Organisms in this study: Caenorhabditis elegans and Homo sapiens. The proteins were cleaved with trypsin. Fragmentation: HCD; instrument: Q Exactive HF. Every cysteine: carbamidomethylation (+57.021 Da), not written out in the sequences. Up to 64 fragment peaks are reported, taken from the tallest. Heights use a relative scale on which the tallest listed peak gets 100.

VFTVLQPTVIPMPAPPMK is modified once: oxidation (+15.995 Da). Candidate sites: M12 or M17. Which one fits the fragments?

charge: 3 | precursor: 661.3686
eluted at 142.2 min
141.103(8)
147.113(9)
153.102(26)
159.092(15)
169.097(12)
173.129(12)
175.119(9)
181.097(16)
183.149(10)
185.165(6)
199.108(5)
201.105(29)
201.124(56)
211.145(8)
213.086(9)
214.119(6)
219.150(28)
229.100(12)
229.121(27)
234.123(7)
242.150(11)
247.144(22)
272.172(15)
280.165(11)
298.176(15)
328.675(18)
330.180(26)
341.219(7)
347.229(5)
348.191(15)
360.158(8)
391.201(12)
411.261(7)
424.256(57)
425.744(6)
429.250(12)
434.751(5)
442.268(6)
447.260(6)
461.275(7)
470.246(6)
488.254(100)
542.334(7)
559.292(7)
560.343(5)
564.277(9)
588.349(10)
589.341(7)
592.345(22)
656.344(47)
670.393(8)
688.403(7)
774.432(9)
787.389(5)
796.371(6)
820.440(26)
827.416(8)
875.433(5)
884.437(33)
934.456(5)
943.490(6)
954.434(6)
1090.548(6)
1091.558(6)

It is M17, and not M12, that fits y6++ at 328.675, y4 at 488.254 and y6 at 656.344. Position of the modification: M17. Written out: VFTVLQPTVIPMPAPPM(+15.99)K.

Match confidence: 0.85
Alternatives: VFTVLQPTVIPMPAPP(+15.99)MK [0.10]
Matched peaks under the best match:
147.113	y1
219.150	a2
247.144	b2
280.165	int PTV-H2O
298.176	int PTV
328.675	y6++
330.180	b3-H2O
341.219	int VLQ
348.191	b3
391.201	y3
411.261	int PTVI
424.256	y4-CH4SO
429.250	b4-H2O
442.268	int TVLQ
447.260	b4
461.275	int FTVL
470.246	y4-H2O
488.254	y4
542.334	b5-H2O
559.292	y5
560.343	b5
592.345	y6-CH4SO
656.344	y6
670.393	b6-H2O
688.403	b6
787.389	y7
820.440	y8-CH4SO
884.437	y8